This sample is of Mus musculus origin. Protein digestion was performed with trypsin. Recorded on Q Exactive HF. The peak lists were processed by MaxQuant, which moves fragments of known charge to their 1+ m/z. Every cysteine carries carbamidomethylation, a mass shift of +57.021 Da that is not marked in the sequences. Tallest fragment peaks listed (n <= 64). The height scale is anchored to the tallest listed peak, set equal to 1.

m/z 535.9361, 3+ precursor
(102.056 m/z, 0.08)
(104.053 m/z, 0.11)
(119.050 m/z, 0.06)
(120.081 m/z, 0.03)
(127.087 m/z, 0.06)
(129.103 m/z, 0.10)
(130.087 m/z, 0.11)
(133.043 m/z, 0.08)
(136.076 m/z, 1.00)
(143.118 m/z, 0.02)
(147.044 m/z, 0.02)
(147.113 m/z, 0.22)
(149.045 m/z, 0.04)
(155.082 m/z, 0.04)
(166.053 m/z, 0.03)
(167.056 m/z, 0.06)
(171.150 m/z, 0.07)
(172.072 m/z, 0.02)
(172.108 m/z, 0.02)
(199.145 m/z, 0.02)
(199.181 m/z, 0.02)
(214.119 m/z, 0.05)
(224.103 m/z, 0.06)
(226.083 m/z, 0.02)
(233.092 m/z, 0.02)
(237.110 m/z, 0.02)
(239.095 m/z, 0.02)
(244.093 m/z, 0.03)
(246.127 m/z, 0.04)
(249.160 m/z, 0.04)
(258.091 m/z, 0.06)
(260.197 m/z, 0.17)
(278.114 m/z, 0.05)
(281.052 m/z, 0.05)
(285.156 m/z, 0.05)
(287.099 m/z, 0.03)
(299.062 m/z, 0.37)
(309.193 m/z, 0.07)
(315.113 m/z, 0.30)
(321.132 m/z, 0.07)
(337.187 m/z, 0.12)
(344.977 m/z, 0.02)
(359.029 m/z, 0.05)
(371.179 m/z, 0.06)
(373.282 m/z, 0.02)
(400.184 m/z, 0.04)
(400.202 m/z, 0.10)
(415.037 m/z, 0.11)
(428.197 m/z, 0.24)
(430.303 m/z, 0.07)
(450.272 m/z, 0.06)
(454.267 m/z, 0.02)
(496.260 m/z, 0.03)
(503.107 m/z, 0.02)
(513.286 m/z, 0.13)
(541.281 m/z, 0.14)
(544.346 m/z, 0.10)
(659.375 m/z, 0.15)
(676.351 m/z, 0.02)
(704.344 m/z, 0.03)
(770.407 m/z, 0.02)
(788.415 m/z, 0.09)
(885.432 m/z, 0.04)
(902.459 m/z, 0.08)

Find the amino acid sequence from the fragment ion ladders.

The precursor at m/z 535.9361, charge 3+, has a neutral mass of 1604.786 Da.

y series | from C-terminus | start H2O + H+ (19.018):
y1 147.113: +128.095 = K
y2 260.197: +113.084 = L/I
y3 373.282: +113.085 = L/I
y4 430.303: +57.021 = G
y5 544.346: +114.043 = N
y6 659.375: +115.029 = D
y7 788.415: +129.040 = E
y8 902.459: +114.044 = N
Gap between the last y ion and the whole peptide (MH+): 703.33 = an unresolved gap

Reading the b ions from the N-terminus, with a proton (1.007) as the start:
b2 155.082: +154.075 = a gap, perhaps G + P
b3 315.113: +160.031 = C(+57.02)
b4 428.197: +113.084 = L/I
b5 541.281: +113.084 = L/I
b6 704.344: +163.063 = Y

The steps fix [154.075]CLLYNEDNGLLK, where a mass stands for residues that they leave open. Leu and Ile weigh the same, so both are written L.

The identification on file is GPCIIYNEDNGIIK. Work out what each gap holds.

154.075 = GP (calculated 154.074)
Its calculated mass is 1604.787 Da, and the precursor gives 1604.786.

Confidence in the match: very high
Fragment annotation: 136.076 -> imm Y, 315.113 -> b3+, 428.197 -> b4+, 147.113 -> y1+, 260.197 -> y2+, 659.375 -> y6+, 541.281 -> b5+, 513.286 -> a5+, 130.087 -> y1-NH3+, 400.202 -> a4+, 129.103 -> y1-H2O+, 544.346 -> y5+, 788.415 -> y7+, 133.043 -> imm C(cam), 102.056 -> imm E, 902.459 -> y8+, 430.303 -> y4+, 127.087 -> a2+, 258.091 -> internal PC, 285.156 -> internal NGI, 278.114 -> internal YN, 155.082 -> b2+, 400.184 -> internal DNGI, 885.432 -> y8-NH3+, 287.099 -> internal DNG, 704.344 -> b6+, 244.093 -> internal NE, 226.083 -> internal NE-H2O, 172.072 -> internal NG, 676.351 -> a6+, 770.407 -> y7-H2O+, 373.282 -> y3+